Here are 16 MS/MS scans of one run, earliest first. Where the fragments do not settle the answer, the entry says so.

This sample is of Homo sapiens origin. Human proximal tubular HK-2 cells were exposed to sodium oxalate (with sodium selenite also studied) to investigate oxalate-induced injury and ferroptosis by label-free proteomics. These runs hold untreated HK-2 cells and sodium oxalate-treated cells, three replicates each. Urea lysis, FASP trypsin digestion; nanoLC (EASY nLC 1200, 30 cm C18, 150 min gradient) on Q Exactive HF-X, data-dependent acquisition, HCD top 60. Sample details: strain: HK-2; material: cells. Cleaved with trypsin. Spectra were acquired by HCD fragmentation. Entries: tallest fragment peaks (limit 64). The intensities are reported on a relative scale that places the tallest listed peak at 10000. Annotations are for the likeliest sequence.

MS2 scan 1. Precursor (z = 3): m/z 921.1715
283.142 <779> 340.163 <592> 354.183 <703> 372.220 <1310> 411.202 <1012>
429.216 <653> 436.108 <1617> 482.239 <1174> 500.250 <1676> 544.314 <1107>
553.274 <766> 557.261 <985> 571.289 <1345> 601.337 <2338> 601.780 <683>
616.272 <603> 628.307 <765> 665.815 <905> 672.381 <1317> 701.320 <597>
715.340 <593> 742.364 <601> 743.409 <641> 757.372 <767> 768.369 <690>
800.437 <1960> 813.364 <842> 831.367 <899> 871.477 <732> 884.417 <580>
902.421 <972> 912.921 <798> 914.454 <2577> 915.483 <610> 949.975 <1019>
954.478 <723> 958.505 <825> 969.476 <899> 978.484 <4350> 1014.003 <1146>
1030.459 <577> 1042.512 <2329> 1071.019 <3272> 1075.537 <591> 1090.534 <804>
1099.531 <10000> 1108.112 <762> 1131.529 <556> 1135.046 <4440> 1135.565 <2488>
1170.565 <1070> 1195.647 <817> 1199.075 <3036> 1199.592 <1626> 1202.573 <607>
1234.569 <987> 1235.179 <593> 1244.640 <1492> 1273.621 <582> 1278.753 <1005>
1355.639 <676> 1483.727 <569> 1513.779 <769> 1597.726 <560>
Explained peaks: 372.22 -> y3; 1278.75 -> y11; 1108.11 -> y19 2+; 1355.64 -> b12; 1483.73 -> b13; 742.36 -> b13 2+; 1195.65 -> b21 2+; 915.48 -> parent-NH3 3+
Peptide: DDSTKPKPEEEVKPVKEPDIKPQK (confidence 60%)

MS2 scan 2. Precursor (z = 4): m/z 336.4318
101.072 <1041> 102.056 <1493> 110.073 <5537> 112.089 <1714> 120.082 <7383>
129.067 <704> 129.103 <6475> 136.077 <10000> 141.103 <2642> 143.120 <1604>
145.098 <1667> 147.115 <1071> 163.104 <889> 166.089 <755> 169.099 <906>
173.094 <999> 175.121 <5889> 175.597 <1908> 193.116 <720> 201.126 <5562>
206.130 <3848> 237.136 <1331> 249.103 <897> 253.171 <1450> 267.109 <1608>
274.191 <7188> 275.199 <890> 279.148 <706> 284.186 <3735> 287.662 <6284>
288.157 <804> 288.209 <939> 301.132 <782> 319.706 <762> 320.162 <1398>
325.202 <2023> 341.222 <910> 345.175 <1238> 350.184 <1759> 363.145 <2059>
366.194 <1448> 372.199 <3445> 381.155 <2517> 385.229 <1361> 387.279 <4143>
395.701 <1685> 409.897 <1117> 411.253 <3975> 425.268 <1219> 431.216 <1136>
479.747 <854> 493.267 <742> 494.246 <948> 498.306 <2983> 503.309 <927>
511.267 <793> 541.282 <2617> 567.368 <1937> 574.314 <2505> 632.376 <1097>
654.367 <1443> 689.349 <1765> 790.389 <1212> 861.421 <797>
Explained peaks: 175.12 -> y1; 274.19 -> y2; 411.25 -> y3; 206.13 -> y3 2+; 574.31 -> y4; 287.66 -> y4 2+; 689.35 -> y5; 345.18 -> y5 2+; 790.39 -> y6; 395.70 -> y6 2+; 861.42 -> y7; 431.22 -> y7 2+; 479.75 -> y8 2+; 320.16 -> y8 3+; 372.20 -> y9 3+; 409.90 -> y10 3+; 385.23 -> b3; 193.12 -> b3 2+; 654.37 -> b6; 279.15 -> y4-NH3 2+; 201.13 -> a2; 141.10 -> PA-CO internal; 145.10 -> AT-CO internal; 169.10 -> PA internal; 173.09 -> AT internal; 237.14 -> HV internal; 301.13 -> YH internal; 325.20 -> RPA internal; 110.07 -> H immonium; 112.09 -> R-NH3 immonium; 136.08 -> Y immonium
Peptide: DLRPATDYHVR (confidence 99%)
Monoisotopic mass: 1341.6789 Da | Mass error: +14.2 ppm | Matched intensity: 57% | Organism: Homo sapiens

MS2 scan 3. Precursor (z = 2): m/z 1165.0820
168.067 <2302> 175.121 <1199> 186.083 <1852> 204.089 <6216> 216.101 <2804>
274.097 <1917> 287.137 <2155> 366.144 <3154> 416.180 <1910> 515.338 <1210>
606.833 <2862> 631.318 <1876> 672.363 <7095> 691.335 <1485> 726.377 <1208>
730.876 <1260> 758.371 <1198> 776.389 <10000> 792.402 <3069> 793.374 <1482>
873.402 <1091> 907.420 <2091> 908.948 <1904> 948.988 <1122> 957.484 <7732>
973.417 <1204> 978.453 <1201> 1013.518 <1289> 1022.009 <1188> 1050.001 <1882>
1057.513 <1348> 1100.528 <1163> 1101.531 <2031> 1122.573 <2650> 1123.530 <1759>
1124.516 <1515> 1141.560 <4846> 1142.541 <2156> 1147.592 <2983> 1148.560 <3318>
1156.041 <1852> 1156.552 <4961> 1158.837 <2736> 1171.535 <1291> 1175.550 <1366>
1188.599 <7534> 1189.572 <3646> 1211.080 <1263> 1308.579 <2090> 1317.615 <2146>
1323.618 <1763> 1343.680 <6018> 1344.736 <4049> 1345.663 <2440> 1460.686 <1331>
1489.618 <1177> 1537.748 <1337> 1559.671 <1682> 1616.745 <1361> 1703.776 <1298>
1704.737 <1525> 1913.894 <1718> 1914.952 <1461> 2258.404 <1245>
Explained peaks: 691.34 -> y6; 792.40 -> y7; 907.42 -> y8; 978.45 -> y9; 1188.60 -> y11; 1317.62 -> y12; 908.95 -> y17 2+; 957.48 -> y18 2+; 1022.01 -> y19 2+; 1057.51 -> y20 2+; 216.10 -> b2; 287.14 -> b3; 416.18 -> b4; 1141.56 -> b11; 1537.75 -> b15; 948.99 -> y18-NH3 2+; 1123.53 -> b11-H2O; 1124.52 -> b11-NH3; 1156.04 -> parent-H2O 2+; 1156.55 -> parent-NH3 2+
Peptide: SQAEPLSGNKEPLADTSSNQQK (confidence 90%)
Monoisotopic mass: 2328.1193 Da | Mass error: +12.9 ppm | Matched intensity: 34% | Organism: Homo sapiens

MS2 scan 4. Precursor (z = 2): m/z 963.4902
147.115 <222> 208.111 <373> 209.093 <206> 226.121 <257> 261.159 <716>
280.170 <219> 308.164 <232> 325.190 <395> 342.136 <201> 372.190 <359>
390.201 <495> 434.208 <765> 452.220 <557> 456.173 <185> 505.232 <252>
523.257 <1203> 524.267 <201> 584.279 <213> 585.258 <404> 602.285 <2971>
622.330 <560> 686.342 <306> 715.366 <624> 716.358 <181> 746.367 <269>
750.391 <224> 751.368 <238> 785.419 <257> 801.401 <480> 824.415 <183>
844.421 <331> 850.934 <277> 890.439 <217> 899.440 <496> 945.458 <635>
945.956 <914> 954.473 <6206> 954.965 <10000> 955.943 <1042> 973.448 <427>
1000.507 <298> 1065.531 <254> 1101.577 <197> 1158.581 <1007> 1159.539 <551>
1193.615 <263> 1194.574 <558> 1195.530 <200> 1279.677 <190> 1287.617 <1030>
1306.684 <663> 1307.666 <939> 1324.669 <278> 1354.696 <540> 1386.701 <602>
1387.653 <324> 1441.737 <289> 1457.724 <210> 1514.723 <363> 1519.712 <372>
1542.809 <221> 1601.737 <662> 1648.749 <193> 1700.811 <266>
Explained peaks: 147.12 -> y1; 261.16 -> y2; 390.20 -> y3; 505.23 -> y4; 602.29 -> y5; 715.37 -> y6; 844.42 -> y7; 973.45 -> y8; 1158.58 -> y10; 1287.62 -> y11; 1386.70 -> y12; 1457.72 -> y13; 1514.72 -> y14; 1601.74 -> y15; 801.40 -> y15 2+; 1700.81 -> y16; 850.93 -> y16 2+; 899.44 -> y17 2+; 226.12 -> b2; 325.19 -> b3; 1324.67 -> b13; 890.44 -> b17 2+; 372.19 -> y3-H2O; 584.28 -> y5-H2O; 585.26 -> y5-NH3; 208.11 -> b2-H2O; 209.09 -> b2-NH3; 308.16 -> b3-NH3; 452.22 -> b5-NH3; 523.26 -> b6-NH3; 622.33 -> b7-NH3; 750.39 -> b8-H2O; 751.37 -> b8-NH3; 1065.53 -> b11-NH3; 1193.62 -> b12-H2O; 1194.57 -> b12-NH3; 1306.68 -> b13-H2O; 1307.67 -> b13-NH3; 1519.71 -> b15-NH3; 1648.75 -> b16-NH3; 824.42 -> b16-H2O 2+; 954.47 -> parent-H2O 2+; 954.97 -> parent-NH3 2+; 342.14 -> PDE internal
Peptide: QPVSGAVEGKEELPDENK (confidence 99%)
Monoisotopic mass: 1924.9378 Da | Mass error: +14.6 ppm | Matched intensity: 83% | Organism: Homo sapiens

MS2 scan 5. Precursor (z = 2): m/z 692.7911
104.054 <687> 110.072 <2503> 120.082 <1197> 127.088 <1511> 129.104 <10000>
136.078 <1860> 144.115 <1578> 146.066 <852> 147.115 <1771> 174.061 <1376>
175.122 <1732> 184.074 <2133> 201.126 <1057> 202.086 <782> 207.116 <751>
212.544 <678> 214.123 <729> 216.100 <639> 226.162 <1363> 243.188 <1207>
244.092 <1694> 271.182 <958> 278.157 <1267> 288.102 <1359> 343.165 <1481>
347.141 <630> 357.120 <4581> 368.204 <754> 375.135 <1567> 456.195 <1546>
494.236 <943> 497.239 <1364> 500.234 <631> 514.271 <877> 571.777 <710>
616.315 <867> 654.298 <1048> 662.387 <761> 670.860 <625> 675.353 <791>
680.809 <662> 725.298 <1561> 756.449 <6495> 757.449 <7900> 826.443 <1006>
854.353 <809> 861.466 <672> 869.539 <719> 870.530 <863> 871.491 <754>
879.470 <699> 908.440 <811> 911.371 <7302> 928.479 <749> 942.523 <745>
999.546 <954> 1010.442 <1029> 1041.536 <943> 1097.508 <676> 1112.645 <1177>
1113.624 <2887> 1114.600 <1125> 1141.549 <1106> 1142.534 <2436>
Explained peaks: 147.12 -> y1; 278.16 -> y2; 494.24 -> y4; 725.30 -> y6; 854.35 -> y7; 911.37 -> y8; 1010.44 -> y9; 174.06 -> b1; 288.10 -> b2; 375.14 -> b3; 129.10 -> y1-H2O; 357.12 -> b3-H2O; 456.20 -> b4-H2O; 146.07 -> a1; 347.14 -> a3; 104.05 -> M immonium
Peptide: [Acetyl]-MNSVGEAC[Carbamidomethyl]TDMK (confidence 99%)
Monoisotopic mass: 1383.5469 Da | Mass error: +15.0 ppm | Matched intensity: 36% | Organism: Homo sapiens

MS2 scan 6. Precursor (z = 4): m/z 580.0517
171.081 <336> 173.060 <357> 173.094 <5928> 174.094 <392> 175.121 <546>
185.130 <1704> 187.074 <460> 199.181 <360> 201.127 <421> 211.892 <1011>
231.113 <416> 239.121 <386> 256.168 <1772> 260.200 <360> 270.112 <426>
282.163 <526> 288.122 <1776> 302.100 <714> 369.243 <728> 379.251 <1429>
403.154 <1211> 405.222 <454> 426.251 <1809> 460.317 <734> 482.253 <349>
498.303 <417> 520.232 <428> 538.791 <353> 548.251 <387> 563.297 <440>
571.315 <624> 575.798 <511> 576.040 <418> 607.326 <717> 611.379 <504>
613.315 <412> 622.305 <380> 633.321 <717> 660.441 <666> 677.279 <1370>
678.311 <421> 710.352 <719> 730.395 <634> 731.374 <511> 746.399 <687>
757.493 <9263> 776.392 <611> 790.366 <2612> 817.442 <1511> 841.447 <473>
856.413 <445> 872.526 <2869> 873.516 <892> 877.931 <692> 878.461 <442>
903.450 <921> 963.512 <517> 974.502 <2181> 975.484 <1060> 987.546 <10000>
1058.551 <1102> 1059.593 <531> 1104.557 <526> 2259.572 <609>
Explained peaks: 175.12 -> y1; 426.25 -> y4; 563.30 -> y5; 963.51 -> y9; 482.25 -> y9 2+; 538.79 -> y10 2+; 607.33 -> y11 2+; 405.22 -> y11 3+; 731.37 -> y13 2+; 856.41 -> b7; 877.93 -> b15 2+; 776.39 -> b13-NH3 2+; 575.80 -> parent-NH3 4+
Peptide: C[Carbamidomethyl]EDRPVVFTHLLTADHGPPR (confidence 90%)
Monoisotopic mass: 2316.1433 Da | Mass error: +14.8 ppm | Matched intensity: 11% | Organism: Homo sapiens

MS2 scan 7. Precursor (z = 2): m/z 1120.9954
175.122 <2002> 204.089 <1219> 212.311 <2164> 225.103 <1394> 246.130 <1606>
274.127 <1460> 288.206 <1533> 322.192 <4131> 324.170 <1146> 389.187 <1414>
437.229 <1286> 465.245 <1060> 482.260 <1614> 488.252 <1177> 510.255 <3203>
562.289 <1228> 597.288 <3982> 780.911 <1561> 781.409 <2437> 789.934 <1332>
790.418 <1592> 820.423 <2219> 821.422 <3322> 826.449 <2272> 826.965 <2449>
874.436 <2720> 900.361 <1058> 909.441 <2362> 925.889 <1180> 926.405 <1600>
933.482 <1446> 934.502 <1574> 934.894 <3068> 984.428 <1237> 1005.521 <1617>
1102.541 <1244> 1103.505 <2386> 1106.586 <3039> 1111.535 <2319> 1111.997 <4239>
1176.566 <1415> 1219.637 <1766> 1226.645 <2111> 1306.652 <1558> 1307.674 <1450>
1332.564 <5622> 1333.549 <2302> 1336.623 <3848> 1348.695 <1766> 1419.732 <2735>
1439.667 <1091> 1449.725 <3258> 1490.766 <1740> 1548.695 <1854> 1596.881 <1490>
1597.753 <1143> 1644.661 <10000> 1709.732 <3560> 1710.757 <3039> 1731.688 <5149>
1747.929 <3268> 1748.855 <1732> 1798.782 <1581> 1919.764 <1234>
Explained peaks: 175.12 -> y1; 322.19 -> y2; 900.36 -> y7; 1332.56 -> y11; 1644.66 -> y14; 1731.69 -> y15; 934.89 -> y16 2+; 984.43 -> y17 2+; 274.13 -> b2; 510.26 -> b4; 597.29 -> b5; 909.44 -> b8; 1919.76 -> b17; 925.89 -> y16-H2O 2+; 246.13 -> a2; 482.26 -> a4; 1112.00 -> parent-H2O 2+; 324.17 -> VHS internal
Peptide: C[Carbamidomethyl]IVHSPTNPGFMTC[Carbamidomethyl]SDDFR (confidence 90%)
Monoisotopic mass: 2239.9449 Da | Mass error: +14.0 ppm | Matched intensity: 38% | Organism: Homo sapiens

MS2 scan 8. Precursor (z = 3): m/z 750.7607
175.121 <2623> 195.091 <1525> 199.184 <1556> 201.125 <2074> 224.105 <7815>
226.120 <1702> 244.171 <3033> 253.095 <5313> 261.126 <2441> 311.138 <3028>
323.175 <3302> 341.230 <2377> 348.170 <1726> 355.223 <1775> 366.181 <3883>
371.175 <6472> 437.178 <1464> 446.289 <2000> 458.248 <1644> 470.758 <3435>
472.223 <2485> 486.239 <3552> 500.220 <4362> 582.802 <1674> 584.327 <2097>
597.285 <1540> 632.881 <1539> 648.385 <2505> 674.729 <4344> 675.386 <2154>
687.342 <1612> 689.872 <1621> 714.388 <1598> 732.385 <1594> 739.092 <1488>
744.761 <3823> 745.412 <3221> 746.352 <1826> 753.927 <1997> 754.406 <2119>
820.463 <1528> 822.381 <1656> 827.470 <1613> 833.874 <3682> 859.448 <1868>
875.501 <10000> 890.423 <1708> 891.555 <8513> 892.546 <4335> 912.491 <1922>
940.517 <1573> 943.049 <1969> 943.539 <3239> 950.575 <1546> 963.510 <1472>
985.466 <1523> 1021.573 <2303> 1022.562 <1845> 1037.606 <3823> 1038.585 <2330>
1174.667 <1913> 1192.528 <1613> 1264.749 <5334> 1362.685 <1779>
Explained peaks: 355.22 -> y6 2+; 950.58 -> y8; 1037.61 -> y9; 1174.67 -> y10; 943.05 -> y16 2+; 366.18 -> b3; 820.46 -> y7-NH3; 348.17 -> b3-H2O; 201.13 -> a2; 744.76 -> parent-H2O 3+
Peptide: EVHDQLLQLHSIQLQLHAK (confidence 90%)
Monoisotopic mass: 2249.2280 Da | Mass error: +14.3 ppm | Matched intensity: 14% | Organism: Homo sapiens

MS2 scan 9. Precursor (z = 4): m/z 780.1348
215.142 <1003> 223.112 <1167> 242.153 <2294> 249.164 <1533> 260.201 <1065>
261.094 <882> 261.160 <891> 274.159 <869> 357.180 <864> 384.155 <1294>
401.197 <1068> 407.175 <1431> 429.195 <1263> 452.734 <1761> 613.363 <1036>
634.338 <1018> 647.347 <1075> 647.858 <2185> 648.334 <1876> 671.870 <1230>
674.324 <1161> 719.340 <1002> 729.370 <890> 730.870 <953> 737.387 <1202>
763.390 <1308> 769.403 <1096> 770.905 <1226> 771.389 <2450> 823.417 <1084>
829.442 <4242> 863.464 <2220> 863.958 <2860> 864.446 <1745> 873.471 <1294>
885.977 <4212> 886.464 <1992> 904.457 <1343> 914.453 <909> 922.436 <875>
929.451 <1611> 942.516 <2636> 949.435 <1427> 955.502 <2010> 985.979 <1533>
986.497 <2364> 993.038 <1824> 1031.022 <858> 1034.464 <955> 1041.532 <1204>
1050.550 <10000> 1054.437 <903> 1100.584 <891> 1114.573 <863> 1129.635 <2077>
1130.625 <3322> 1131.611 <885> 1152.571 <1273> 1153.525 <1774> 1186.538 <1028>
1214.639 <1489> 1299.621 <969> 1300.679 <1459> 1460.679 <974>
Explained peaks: 904.46 -> y8; 452.73 -> y8 2+; 674.32 -> y13 2+; 929.45 -> y18 2+; 985.98 -> y19 2+; 886.46 -> y8-H2O; 384.16 -> b5-NH3; 1299.62 -> b13-H2O; 1034.46 -> b20-H2O 2+
Peptide: SGQAGYVPC[Carbamidomethyl]NILGEARPEDAGAPFEQAGQK (confidence 60%)

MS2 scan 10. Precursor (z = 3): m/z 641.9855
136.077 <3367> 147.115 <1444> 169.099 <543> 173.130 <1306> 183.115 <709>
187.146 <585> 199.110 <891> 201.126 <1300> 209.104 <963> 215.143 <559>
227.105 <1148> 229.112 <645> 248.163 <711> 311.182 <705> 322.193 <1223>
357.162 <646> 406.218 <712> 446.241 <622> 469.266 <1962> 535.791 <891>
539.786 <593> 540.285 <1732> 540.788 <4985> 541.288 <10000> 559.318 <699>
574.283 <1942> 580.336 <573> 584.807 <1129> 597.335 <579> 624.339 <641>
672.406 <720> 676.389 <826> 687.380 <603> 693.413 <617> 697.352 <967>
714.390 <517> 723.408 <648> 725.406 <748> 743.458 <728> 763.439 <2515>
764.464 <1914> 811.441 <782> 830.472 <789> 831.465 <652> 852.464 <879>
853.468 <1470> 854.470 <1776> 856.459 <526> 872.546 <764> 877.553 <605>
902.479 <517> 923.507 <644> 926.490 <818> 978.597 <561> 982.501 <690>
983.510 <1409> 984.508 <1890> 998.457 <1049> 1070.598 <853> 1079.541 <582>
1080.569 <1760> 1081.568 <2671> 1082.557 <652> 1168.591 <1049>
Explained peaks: 147.12 -> y1; 248.16 -> y2; 676.39 -> y6; 763.44 -> y7; 926.49 -> y8; 209.10 -> b2; 322.19 -> b3; 469.27 -> b4; 697.35 -> b6; 998.46 -> b9; 136.08 -> Y immonium
Peptide: AHIFPMADDYSDSLITK (confidence 90%)
Monoisotopic mass: 1922.9084 Da | Mass error: +13.6 ppm | Matched intensity: 20% | Organism: Homo sapiens

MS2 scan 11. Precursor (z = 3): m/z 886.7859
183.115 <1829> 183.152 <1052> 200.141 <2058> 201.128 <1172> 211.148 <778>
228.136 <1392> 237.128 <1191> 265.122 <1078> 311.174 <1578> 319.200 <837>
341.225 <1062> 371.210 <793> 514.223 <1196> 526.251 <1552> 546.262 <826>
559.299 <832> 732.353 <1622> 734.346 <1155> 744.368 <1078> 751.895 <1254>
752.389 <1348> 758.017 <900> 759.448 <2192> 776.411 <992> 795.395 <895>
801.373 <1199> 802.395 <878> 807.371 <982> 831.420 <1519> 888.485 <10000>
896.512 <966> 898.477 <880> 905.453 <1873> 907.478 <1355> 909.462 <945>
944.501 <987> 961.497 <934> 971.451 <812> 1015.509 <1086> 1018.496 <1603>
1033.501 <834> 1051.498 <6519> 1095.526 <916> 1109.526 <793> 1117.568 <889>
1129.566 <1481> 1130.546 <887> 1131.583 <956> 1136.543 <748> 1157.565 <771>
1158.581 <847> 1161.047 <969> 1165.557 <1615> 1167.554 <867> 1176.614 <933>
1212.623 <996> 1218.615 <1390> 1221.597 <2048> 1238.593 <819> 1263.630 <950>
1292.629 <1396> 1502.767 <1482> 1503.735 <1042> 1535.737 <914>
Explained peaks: 371.21 -> y3; 807.37 -> y7; 1051.50 -> y9; 526.25 -> y9 2+; 1221.60 -> y11; 1535.74 -> y14; 1165.56 -> y22 2+; 201.13 -> b2; 1033.50 -> y9-H2O; 183.12 -> b2-H2O; 311.17 -> b3-H2O; 514.22 -> PTGEE internal
Peptide: VTQPTGEEPALSNLGLPFSSFDHSK (confidence 90%)
Monoisotopic mass: 2657.2973 Da | Mass error: +14.5 ppm | Matched intensity: 24% | Organism: Homo sapiens

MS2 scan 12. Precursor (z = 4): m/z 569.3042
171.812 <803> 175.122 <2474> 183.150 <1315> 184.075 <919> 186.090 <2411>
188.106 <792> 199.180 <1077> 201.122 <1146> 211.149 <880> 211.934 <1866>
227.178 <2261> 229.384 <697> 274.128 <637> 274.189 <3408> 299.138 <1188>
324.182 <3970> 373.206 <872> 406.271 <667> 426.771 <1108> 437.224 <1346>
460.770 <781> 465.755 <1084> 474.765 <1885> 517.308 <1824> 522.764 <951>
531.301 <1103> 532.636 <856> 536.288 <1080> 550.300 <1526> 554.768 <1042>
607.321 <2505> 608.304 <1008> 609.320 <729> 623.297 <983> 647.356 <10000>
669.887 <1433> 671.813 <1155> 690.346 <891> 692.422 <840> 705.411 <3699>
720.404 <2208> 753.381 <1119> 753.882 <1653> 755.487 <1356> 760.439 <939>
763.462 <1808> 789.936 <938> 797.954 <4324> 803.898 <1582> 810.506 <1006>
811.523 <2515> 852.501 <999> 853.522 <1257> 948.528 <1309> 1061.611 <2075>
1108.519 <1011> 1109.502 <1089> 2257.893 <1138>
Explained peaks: 175.12 -> y1; 274.19 -> y2; 536.29 -> y4; 607.32 -> y5; 720.40 -> y6; 1108.52 -> b10; 554.77 -> b10 2+; 671.81 -> b12 2+
Peptide: ASVMLEHDPQYAVILAFDVR (confidence 90%)
Monoisotopic mass: 2273.1514 Da | Mass error: +15.9 ppm | Matched intensity: 16% | Organism: Homo sapiens

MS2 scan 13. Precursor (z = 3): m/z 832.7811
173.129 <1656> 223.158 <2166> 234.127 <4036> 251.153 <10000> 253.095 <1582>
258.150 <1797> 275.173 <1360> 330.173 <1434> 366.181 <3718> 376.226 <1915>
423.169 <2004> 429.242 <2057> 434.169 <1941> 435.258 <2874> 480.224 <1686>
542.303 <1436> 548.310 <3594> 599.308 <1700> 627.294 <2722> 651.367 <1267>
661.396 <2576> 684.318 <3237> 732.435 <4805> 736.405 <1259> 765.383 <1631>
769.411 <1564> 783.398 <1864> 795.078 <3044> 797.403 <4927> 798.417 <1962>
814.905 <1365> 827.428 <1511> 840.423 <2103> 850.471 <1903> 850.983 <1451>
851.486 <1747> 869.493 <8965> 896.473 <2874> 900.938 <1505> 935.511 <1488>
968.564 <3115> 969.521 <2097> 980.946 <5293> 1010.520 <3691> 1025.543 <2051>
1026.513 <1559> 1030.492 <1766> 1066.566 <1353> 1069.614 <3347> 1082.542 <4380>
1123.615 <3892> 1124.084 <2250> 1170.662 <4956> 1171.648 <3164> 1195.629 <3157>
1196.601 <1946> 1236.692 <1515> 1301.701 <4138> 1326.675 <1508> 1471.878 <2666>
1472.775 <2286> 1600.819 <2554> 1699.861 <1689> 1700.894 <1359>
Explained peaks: 783.40 -> y6; 1600.82 -> y13; 429.24 -> b4; 896.47 -> b8; 1082.54 -> b10; 935.51 -> b16 2+; 1025.54 -> y17-H2O 2+; 1196.60 -> y20-NH3 2+; 173.13 -> a2
Peptide: SLLDLPEQDAQHLPRREPEPR (confidence 90%)
Monoisotopic mass: 2495.2881 Da | Mass error: +13.4 ppm | Matched intensity: 12% | Organism: Homo sapiens

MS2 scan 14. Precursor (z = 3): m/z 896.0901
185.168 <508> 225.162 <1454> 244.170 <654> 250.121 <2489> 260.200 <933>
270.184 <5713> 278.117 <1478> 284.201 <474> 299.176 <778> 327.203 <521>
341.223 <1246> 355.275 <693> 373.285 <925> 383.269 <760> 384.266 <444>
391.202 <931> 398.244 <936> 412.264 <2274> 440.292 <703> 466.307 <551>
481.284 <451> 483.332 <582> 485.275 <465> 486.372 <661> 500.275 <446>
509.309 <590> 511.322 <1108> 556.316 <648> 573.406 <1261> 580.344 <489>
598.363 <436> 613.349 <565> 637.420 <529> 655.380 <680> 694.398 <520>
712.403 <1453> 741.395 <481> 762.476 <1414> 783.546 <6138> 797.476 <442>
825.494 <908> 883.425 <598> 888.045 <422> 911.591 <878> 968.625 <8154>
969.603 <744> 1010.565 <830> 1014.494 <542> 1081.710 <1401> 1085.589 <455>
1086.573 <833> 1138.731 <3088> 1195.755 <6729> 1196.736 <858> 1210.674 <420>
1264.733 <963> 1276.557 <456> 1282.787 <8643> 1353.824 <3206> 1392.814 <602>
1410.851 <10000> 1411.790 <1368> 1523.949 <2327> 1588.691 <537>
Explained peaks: 244.17 -> y2; 500.28 -> y4; 883.43 -> y7; 1276.56 -> y10; 1588.69 -> y13; 278.12 -> b2; 391.20 -> b3; 250.12 -> a2
Peptide: NYISQYSEIAIQMMMHMDQQPK (confidence 90%)
Monoisotopic mass: 2685.2059 Da | Mass error: +15.8 ppm | Matched intensity: 8% | Organism: Homo sapiens
Likely also present: VAVLGASGGIGQPLSLLLK (2+, m/z 897.06): 260.20 -> y2; 270.18 -> b3; 373.29 -> y3; 383.27 -> b4; 440.29 -> b5; 486.37 -> y4; 573.41 -> y5; 598.36 -> b7; 655.38 -> b8; 712.40 -> b9; 783.55 -> y7; 825.49 -> b10; 968.63 -> y9; 1081.71 -> y10; 1138.73 -> y11; 1195.76 -> y12; 1282.79 -> y13; 1353.82 -> y14; 1410.85 -> y15

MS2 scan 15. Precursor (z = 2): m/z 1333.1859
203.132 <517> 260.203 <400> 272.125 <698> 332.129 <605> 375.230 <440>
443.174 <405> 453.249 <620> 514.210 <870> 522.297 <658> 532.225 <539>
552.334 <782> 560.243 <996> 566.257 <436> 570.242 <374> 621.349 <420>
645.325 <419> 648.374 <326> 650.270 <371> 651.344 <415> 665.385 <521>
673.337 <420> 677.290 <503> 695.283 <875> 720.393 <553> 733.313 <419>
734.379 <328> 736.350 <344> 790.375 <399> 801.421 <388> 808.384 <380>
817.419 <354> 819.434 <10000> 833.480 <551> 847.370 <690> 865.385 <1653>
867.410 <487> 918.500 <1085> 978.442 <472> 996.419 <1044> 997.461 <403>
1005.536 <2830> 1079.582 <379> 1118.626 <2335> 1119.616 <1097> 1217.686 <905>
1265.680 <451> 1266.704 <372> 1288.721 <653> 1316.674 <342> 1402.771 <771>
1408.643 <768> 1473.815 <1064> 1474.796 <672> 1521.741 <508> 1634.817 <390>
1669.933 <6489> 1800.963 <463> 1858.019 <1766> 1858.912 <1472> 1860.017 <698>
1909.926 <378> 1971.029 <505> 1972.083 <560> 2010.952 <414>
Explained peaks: 260.20 -> y2; 375.23 -> y3; 522.30 -> y4; 651.34 -> y5; 819.43 -> y7; 918.50 -> y8; 1005.54 -> y9; 1118.63 -> y10; 1217.69 -> y11; 1288.72 -> y12; 1402.77 -> y13; 1473.82 -> y14; 1669.93 -> y16; 1800.96 -> y17; 1858.02 -> y18; 332.13 -> b3; 695.28 -> b6; 865.39 -> b8; 996.42 -> b9; 801.42 -> y7-H2O; 514.21 -> b5-H2O; 847.37 -> b8-H2O; 272.13 -> AEA internal; 453.25 -> PVANA internal; 560.24 -> PAEFD internal
Peptide: EMAEAYLGMPVANAVISVPAEFDLK (confidence 99%)
Monoisotopic mass: 2664.3179 Da | Mass error: +14.8 ppm | Matched intensity: 66% | Organism: Homo sapiens

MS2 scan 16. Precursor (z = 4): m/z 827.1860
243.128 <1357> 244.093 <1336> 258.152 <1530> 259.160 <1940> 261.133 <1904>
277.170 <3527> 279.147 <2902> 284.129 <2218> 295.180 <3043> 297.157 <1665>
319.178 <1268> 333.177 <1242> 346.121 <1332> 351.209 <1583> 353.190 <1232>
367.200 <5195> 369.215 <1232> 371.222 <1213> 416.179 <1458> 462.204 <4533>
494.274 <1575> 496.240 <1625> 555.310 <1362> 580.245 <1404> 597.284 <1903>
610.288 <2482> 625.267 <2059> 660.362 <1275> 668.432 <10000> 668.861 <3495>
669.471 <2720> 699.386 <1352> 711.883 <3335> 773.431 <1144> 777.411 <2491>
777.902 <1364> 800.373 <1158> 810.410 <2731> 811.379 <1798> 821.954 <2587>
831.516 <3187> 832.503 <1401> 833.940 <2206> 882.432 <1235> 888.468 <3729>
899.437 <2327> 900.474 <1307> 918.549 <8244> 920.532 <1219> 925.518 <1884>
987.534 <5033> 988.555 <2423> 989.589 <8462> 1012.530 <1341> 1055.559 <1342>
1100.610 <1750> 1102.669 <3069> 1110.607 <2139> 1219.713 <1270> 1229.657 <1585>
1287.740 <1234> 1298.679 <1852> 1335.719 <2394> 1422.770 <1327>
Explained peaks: 831.52 -> y7; 918.55 -> y8; 989.59 -> y9; 1102.67 -> y10; 1287.74 -> y12; 416.18 -> b4; 800.37 -> b8; 899.44 -> b9; 1012.53 -> b10; 284.13 -> b3-H2O; 346.12 -> C[Carbamidomethyl]GQ internal
Peptide: DSVNPGVMVLLGC[Carbamidomethyl]GALSSTC[Carbamidomethyl]GQLASYPLALVR (confidence 90%)
Monoisotopic mass: 3304.6618 Da | Mass error: +16.0 ppm | Matched intensity: 22% | Organism: Homo sapiens
Likely also present: RNELFLDVLESVNLLMSPQGQVLSAHVSGR (4+, m/z 827.95): 319.18 -> y3; 888.47 -> b7; 987.53 -> b8; 1110.61 -> y11; 1229.66 -> b10; 1335.72 -> y13